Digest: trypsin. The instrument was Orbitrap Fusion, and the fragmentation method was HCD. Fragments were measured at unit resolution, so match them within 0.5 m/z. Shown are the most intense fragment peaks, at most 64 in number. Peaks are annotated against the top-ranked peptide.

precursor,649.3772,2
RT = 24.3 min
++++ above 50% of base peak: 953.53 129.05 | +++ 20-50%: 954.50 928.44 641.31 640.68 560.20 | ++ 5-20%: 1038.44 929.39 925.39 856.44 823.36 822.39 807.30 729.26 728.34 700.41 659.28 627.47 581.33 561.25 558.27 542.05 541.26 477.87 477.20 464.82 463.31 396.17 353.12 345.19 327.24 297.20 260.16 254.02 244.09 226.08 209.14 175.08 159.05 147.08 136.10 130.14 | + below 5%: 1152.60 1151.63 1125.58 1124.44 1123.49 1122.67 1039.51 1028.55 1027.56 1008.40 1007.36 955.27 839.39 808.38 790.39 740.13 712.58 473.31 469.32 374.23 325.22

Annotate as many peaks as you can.
147.08 -> y1, 260.16 -> y2, 558.27 -> y5, 728.34 -> y7, 856.44 -> y8, 953.53 -> y9, 477.20 -> y9++, 345.19 -> b3, 641.31 -> b6, 925.39 -> b9, 1038.44 -> b10, 1151.63 -> b11, 129.05 -> y1-H2O, 839.39 -> y8-NH3, 327.24 -> b3-H2O, 541.26 -> y5-NH3 or y10++, 640.68 -> precursor-H2O++, 729.26 -> y7 13C, 954.50 -> y9 13C, 1039.51 -> b10 13C, 1152.60 -> b11 13C

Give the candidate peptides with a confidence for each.
TDKPQAVNALLK
Reliability: very high, 99%